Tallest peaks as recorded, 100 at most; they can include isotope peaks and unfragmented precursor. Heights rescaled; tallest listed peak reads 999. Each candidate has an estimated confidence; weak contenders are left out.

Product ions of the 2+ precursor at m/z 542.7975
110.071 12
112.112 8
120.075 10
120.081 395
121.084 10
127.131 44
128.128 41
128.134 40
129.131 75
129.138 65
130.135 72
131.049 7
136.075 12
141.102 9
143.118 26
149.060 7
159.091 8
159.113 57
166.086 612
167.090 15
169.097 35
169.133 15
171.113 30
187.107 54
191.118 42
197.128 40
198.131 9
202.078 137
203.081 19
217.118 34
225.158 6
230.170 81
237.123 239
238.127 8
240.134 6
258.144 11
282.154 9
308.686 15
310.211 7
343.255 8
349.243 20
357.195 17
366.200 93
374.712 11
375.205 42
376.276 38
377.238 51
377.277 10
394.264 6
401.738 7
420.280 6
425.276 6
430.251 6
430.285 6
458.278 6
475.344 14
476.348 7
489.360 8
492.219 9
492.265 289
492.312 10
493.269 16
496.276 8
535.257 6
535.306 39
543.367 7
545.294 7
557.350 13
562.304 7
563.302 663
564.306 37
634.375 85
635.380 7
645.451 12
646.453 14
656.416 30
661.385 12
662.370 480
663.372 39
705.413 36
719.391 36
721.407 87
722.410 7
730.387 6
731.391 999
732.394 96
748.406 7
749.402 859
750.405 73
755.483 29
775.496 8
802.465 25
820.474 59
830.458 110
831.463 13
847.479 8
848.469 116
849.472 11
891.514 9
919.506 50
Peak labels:
m/z 166.086: y1 +F
m/z 237.123: y2 +A
m/z 377.238: b1 +(tmt)-F
m/z 492.265: b2 +D
m/z 563.302: b3 +A
m/z 662.370: b4 +V
m/z 749.402: b5 +S
m/z 848.469: b6 +V
m/z 919.506: b7 +A
m/z 545.294: b3-H2O
m/z 731.391: b5-H2O
m/z 830.458: b6-H2O
m/z 349.243: a1
m/z 535.306: a3
m/z 634.375: a4
m/z 721.407: a5
m/z 820.474: a6
m/z 891.514: a7
m/z 143.118: internal AV-CO
m/z 159.113: internal VS-CO
m/z 169.097: internal VS-H2O
m/z 171.113: internal AV
m/z 187.107: internal VS
m/z 240.134: internal AVS-H2O
m/z 258.144: internal AVS
m/z 120.081: imm(F)
m/z 230.170: whole tag
m/z 127.131: tag reporter
m/z 128.128: tag reporter
m/z 128.134: tag reporter
m/z 129.131: tag reporter
m/z 129.138: tag reporter
m/z 130.135: tag reporter
m/z 121.084: imm(F) M+1
m/z 167.090: y1 M+1
m/z 238.127: y2 M+1
m/z 493.269: b2 M+1
m/z 564.306: b3 M+1
m/z 635.380: a4 M+1
m/z 663.372: b4 M+1
m/z 722.410: a5 M+1
m/z 732.394: b5-H2O M+1
m/z 750.405: b5 M+1
m/z 831.463: b6-H2O M+1
m/z 849.472: b6 M+1
Candidates:
* (tmt)-FDAVSVAF: very strong, 99%
PTMs: a TMT 6/10/11-plex tag on the N-terminus
Formula: C49[13C]4H78N9[15N]O14
Precursor mass error: +0.1 ppm
Intensity explained: 86%
Neutral mass: 1083.580 Da
Residues whose order the peaks leave open: none

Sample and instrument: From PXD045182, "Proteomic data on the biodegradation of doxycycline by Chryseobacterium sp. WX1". Origin (species): Chryseobacterium sp. P567. The sample was digested using trypsin. Acquisition details: instrument Orbitrap Exploris 480, fragmentation HCD.